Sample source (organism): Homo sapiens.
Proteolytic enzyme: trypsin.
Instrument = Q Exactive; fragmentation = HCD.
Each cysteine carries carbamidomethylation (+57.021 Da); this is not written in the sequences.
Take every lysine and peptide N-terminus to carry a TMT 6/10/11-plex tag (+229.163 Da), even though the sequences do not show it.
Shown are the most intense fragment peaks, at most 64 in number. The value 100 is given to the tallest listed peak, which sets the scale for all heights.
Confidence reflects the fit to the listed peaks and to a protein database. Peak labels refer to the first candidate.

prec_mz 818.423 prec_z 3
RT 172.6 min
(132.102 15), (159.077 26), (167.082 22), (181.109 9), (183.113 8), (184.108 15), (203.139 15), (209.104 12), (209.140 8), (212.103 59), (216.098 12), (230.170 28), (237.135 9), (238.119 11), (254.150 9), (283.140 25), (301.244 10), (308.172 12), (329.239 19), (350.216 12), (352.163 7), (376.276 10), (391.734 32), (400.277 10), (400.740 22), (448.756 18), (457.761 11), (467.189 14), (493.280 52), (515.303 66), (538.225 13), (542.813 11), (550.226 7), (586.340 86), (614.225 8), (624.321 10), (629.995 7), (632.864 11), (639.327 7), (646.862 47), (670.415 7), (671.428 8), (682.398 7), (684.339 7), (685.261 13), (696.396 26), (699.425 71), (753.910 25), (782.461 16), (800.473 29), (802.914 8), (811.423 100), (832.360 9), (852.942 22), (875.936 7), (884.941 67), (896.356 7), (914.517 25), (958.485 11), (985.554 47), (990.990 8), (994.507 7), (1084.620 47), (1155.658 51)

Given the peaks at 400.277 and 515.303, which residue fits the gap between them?
The gap comes to 115.026. The residue that fits is aspartate (D), residue mass 115.027.

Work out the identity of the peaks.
[(132.10, "y(1)"), (159.08, "SA internal"), (181.11, "AH-CO internal"), (184.11, "PN-CO internal"), (203.14, "y(2)"), (209.10, "AH internal"), (209.14, "HV-CO internal"), (212.10, "PN internal"), (216.10, "TN internal"), (230.17, "intact tag"), (237.14, "HV internal"), (283.14, "PNA internal"), (301.24, "a(1)"), (308.17, "VAH internal"), (329.24, "b(1)"), (352.16, "HVD internal"), (400.28, "b(2)"), (467.19, "HVDD internal"), (515.30, "b(3)"), (586.34, "b(4)"), (646.86, "b(11) 2+"), (671.43, "a(5)"), (696.40, "b(12) 2+"), (699.43, "b(5)"), (753.91, "b(13) 2+"), (782.46, "b(6)-H2O"), (800.47, "b(6)"), (802.91, "b(14)-NH3 2+"), (811.42, "b(14) 2+"), (875.94, "b(15)-H2O 2+"), (884.94, "b(15) 2+"), (914.52, "b(7)"), (985.55, "b(8)"), (1084.62, "b(9)"), (1155.66, "b(10)")]

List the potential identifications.
VADALTNAVAHVDDM(ox)PNALSAL (0.98)

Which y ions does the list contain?
y1 and y2.

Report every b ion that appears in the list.
b1, b2, b3, b4, b5, b6, b7, b8, b9, b10, b11, b12, b13, b14 and b15.